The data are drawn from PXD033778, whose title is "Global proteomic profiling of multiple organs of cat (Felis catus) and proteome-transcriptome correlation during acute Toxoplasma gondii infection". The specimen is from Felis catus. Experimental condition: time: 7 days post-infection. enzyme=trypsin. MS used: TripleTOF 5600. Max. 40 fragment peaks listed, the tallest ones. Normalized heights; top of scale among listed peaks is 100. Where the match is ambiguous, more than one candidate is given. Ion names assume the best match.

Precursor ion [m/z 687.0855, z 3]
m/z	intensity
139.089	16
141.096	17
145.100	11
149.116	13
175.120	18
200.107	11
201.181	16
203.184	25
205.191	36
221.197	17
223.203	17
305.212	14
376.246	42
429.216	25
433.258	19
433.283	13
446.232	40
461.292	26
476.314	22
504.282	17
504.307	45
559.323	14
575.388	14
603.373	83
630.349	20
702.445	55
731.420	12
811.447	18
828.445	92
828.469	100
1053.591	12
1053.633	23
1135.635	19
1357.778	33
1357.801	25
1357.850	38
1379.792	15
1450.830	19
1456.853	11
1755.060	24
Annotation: 175.12 [y1+], 446.23 [y4+], 559.32 [y5+], 630.35 [y6+], 828.47 [y8+], 1357.80 [y10+], 1456.85 [y11+], 376.25 [b1+], 504.31 [b3+], 603.37 [b4+], 702.45 [b5+], 429.22 [y4-NH3+], 476.31 [a3+], 305.21 [cleaved tag]
Sequence: (itraq8)-AGAVVPK(itraq8)PTALPSSR (near certain)
Mods: an iTRAQ 8-plex tag on the N-terminus and an iTRAQ 8-plex tag on K7 | Calculated mass: 2058.2411 Da | Precursor error: -3.1 ppm | Intensity explained: 47% | Protein's organism: Felis catus